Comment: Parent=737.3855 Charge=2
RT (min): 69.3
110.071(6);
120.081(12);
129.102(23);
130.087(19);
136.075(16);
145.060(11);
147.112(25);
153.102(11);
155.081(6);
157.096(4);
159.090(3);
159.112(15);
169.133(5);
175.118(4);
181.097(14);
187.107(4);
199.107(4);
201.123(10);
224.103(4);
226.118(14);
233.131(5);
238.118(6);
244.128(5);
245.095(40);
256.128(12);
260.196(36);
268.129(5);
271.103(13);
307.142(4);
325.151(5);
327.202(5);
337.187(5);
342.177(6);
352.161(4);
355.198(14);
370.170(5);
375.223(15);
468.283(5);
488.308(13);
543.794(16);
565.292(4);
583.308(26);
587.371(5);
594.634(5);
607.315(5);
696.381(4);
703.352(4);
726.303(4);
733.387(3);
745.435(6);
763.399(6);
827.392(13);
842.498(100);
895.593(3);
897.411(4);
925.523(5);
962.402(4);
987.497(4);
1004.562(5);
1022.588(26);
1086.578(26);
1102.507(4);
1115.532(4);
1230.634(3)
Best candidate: GSVGSPM(+15.99)PGTVIDIK
ID confidence: 99%
Cleavages seen: 10 of 14 | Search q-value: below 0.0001 | Precursor neutral mass: 1472.756 Da | Order not shown by the fragments: G1-S2, G4-S5, P6-M7, G9-T10
Fragment assignments: {"129.102": "y1-H2O+", "130.087": "y1-NH3+", "145.060": "b2+", "147.112": "y1+", "155.081": "int. PG", "157.096": "int. VG", "159.112": "int. SV-CO", "187.107": "int. SV", "201.123": "int. TV", "226.118": "b3-H2O+", "238.118": "int. PGT-H2O", "244.128": "b3+", "245.095": "int. PM(+15.99)", "256.128": "int. PGT", "260.196": "y2+", "355.198": "int. PGTV", "370.170": "b5-H2O+", "375.223": "y3+", "488.308": "y4+", "543.794": "y10++", "583.308": "int. PGTVID", "587.371": "y5+", "745.435": "y7+", "842.498": "y8+", "1022.588": "y10-CH4SO+", "1086.578": "y10+", "1230.634": "y12+"}

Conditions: Species of origin: Mytilus edulis. The sample: material: digestive gland mitochondria; extract: phosphoprotein enrichment; treatment: normoxic control. The proteins underwent trypsin digestion. The measurements were made on Q Exactive.